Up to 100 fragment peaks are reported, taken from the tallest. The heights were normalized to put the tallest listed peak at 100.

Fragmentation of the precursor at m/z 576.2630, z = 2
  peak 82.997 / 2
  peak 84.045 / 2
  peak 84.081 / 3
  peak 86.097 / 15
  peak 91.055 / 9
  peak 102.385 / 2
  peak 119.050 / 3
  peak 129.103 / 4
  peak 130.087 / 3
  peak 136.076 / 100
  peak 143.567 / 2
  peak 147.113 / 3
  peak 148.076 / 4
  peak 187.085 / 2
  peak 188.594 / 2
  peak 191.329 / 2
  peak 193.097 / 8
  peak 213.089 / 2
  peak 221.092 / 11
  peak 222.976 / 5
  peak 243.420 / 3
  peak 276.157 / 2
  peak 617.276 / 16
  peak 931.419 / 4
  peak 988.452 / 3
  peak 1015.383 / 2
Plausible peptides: {"YGGGSLPDEEK": "very strong"}
Molecular formula: C49H74N12O20; Precursor mass error: -2.4 ppm; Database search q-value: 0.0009; Protein: Uncharacterized protein (SMACR_04197, A0A8S8ZMU5); Neutral mass: 1150.511 Da
Annotated peaks:
imm E-H2O 84.045
imm K-NH3 84.081
imm L/I 86.097
y1-H2O 129.103
y1-NH3 130.087
imm Y 136.076
y1 147.113
a2 193.097
b2 221.092
y2 276.157
y5 617.276
y9 931.419
y10 988.452

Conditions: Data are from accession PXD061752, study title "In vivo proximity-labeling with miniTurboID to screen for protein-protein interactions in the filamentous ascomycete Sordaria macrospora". In terms of species, the sample is from Sordaria macrospora. The sample: material: mycelium, biotin affinity-enriched proteins; medium: Biomalt maize medium. The peptides result from digestion with trypsin. Instrument | Q Exactive HF. These are deconvoluted peaks, so an ion of higher charge, the precursor included, can appear at its 1+ m/z.